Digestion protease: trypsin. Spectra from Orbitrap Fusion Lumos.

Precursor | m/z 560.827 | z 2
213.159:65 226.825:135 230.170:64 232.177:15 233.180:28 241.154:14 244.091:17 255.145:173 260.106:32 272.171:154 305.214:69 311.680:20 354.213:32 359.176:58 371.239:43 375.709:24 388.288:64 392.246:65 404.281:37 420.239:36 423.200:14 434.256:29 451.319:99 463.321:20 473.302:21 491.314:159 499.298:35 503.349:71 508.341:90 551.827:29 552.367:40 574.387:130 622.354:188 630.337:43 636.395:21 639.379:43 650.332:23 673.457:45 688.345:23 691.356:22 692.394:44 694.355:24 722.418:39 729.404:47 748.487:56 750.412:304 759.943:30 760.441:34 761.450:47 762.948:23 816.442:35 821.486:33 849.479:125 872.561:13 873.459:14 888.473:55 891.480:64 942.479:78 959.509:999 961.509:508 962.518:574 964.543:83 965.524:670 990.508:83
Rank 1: (tmtpro)-SVMQVPR [0.98]
Monoisotopic mass: 1119.6395 Da; Cleavages seen: 5 of 6; Neutral mass: 1119.639 Da; Stretches of unproven order: P6-R7
Matched peaks:
y2-NH3 255.145
y2 272.171
cleaved tag 305.214
y3-NH3 354.213
internal VMQ 359.176
y3 371.239
b1 392.246
a2 463.321
b2-H2O 473.302
b2 491.314
y4 499.298
b3 622.354
y5 630.337
a4 722.418
y6 729.404
b4 750.412
a5 821.486
b5 849.479